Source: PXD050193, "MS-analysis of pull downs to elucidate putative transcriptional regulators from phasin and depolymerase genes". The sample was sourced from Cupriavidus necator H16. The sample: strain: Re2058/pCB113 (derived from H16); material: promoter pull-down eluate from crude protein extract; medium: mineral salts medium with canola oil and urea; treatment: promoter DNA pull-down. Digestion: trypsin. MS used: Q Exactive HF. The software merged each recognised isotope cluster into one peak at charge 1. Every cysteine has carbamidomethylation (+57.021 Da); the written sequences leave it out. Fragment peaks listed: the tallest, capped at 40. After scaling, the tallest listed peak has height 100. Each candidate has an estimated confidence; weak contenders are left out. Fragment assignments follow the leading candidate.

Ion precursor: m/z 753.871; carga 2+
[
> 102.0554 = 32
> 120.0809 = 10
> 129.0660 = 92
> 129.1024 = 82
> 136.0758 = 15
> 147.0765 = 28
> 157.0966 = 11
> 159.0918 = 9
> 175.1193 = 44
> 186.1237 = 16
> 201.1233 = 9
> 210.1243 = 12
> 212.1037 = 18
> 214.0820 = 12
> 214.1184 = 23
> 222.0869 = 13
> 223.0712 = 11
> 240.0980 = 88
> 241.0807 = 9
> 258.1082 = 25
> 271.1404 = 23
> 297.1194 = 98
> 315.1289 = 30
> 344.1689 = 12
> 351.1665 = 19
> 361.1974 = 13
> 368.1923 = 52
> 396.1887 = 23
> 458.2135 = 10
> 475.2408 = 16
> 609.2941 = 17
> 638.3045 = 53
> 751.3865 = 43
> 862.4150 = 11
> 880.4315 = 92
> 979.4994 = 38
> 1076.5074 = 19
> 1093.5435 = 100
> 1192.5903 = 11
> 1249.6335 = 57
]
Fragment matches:
- a(1), 102.0554
- internal-GV-28, 129.1024
- imm(Y), 136.0758
- internal-GV, 157.0966
- imm(W), 159.0918
- y(1), 175.1193
- internal-VN-28, 186.1237
- internal-VN, 214.1184
- b(2)-18, 240.0980
- b(2)-17, 241.0807
- b(2), 258.1082
- internal-GVN, 271.1404
- b(3)-18, 297.1194
- b(3), 315.1289
- y(2)-17, 344.1689
- y(2), 361.1974
- b(4)-18, 396.1887
- y(3)-17, 458.2135
- y(3), 475.2408
- b(6)-18, 609.2941
- y(4), 638.3045
- y(5), 751.3865
- y(6)-18, 862.4150
- y(6), 880.4315
- y(7), 979.4994
- y(8)-17, 1076.5074
- y(8), 1093.5435
- y(10), 1249.6335
Top candidate: EQGVNVEIYNWR (confidence 99%)
Chemical formula: C67H99N19O21 | Calculated mass: 1505.7263 Da | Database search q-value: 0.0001 | From protein: Probable extra-cytoplasmic solute receptor,putative component of transport system, tripartite tricarboxylate transport (TTT) family (H16_A3718, Q0K5E7) | Location: 241-252